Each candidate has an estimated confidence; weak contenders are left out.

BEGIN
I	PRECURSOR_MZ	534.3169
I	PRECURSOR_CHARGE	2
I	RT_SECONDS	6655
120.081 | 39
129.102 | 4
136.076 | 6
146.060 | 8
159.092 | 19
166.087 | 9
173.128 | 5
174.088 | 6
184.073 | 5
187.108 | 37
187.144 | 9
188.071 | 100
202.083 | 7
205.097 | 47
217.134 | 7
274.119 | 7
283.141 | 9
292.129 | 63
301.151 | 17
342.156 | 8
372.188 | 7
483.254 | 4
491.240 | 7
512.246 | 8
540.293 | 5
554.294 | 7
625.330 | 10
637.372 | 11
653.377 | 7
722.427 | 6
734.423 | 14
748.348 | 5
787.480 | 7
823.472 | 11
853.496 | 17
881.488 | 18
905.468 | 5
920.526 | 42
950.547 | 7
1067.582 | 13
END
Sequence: LTSLLVVHW
Confidence: confident, 99%
Formula: C52H82N12O12
Theoretical neutral mass: 1066.6175 Da
Error: +1.6 ppm
Share of listed intensity explained: 18%
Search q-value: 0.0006
Source protein: Vitamin K-dependent gamma-carboxylase (GGCX, P38435)
Taxon: Homo sapiens
Observed mass: 1066.619 Da
Order not shown by the fragments: L1-T2, S3-L4
Annotation: y1 205.097 | W immonium 159.092 | y7 853.496 | a2 187.144 | y2 342.156 | y5 653.377 | y4 540.293

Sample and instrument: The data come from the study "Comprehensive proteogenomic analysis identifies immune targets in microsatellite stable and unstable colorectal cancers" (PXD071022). The sample was obtained from Homo sapiens. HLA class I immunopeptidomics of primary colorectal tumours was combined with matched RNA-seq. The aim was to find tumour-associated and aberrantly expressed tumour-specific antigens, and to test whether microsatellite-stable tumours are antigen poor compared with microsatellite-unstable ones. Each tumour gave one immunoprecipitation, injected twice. Conditions of this sample: material: primary tumor tissue (colon); clinical group: colorectal adenocarcinoma; extract: HLA class I peptides (W6/32 immunoprecipitation). The peptides were not produced by a protease digestion step. The instrument used was Orbitrap Ascend.